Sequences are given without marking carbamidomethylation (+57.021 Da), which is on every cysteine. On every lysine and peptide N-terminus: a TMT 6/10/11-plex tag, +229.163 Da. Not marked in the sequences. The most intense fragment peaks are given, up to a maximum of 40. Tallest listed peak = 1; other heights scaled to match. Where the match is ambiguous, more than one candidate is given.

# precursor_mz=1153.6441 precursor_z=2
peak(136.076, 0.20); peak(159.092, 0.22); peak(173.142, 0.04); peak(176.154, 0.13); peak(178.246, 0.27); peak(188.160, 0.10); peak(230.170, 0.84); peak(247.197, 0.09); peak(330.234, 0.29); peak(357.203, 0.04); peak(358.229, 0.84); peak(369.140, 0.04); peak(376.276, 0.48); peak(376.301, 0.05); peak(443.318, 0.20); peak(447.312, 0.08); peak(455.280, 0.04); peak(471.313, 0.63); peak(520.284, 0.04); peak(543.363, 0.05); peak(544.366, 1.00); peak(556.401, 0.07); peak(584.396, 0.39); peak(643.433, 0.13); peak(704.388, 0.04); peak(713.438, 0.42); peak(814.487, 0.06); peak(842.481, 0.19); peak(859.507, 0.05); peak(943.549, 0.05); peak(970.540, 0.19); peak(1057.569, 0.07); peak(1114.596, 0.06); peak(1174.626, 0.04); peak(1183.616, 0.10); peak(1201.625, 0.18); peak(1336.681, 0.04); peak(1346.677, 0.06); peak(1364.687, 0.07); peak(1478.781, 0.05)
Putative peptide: QIIEEQSGSYIWVPAK
Estimated confidence: 0.99
Mass error: +0.5 ppm; Explained intensity: 85%; Bond coverage: 14 of 15; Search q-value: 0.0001; Order not fixed by the main ion series: I11-W12
Assignments: 136.076 Y immonium | 159.092 W immonium | 230.170 cleaved tag | 330.234 a1 | 358.229 b1 | 376.276 y1 | 443.318 a2 | 447.312 y2 | 471.313 b2 | 544.366 y3 | 556.401 a3 | 584.396 b3 | 643.433 y4 | 713.438 b4 | 814.487 a5 | 842.481 b5 | 970.540 b6 | 1057.569 b7 | 1114.596 b8 | 1183.616 b9-H2O | 1201.625 b9 | 1346.677 b10-H2O | 1364.687 b10

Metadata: Organism of origin: Homo sapiens. Sample details: material: secretome (cell culture supernatant). The peptides come from proteins digested with trypsin. Recorded on Q Exactive.